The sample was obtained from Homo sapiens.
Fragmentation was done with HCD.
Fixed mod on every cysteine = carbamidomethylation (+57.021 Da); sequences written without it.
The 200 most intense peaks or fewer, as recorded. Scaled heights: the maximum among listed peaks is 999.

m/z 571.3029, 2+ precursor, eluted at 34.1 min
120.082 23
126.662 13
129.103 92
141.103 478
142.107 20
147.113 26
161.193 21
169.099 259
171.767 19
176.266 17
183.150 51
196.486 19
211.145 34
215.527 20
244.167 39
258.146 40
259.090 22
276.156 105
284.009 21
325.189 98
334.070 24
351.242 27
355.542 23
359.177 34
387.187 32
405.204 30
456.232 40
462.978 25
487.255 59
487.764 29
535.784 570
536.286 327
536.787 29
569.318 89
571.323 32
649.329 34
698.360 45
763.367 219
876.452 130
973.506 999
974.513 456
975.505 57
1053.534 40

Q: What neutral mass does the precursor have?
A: Taking the proton mass 1.00728 off the m/z and then multiplying by 2 gives 1140.591 Da.

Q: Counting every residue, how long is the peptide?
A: A total of 10 residues.

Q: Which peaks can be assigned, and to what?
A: 129.103 = y1-H2O | 141.103 = a2 | 142.107 = a2 M+1 | 147.113 = y1 | 169.099 = b2 | 183.150 = internal PI-CO | 211.145 = internal PI | 258.146 = y2-H2O | 276.156 = y2 | 325.189 = internal PIN | 359.177 = internal INM | 387.187 = y3-H2O | 405.204 = y3 | 456.232 = internal PINM | 487.255 = y8 2+ | 535.784 = y9 2+ | 536.286 = y9 2+ M+1 | 536.787 = y9 2+ M+2 | 569.318 = internal PINMI | 649.329 = y5 | 698.360 = internal PINMIE | 763.367 = y6 | 876.452 = y7 | 973.506 = y8 | 974.513 = y8 M+1 | 1053.534 = y9-NH3

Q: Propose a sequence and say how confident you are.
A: {"APPINMIEEK": 0.99}

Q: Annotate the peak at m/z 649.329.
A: The annotation at m/z 649.329 is y5, which stands for the last 5 residues (MIEEK), charge 1+.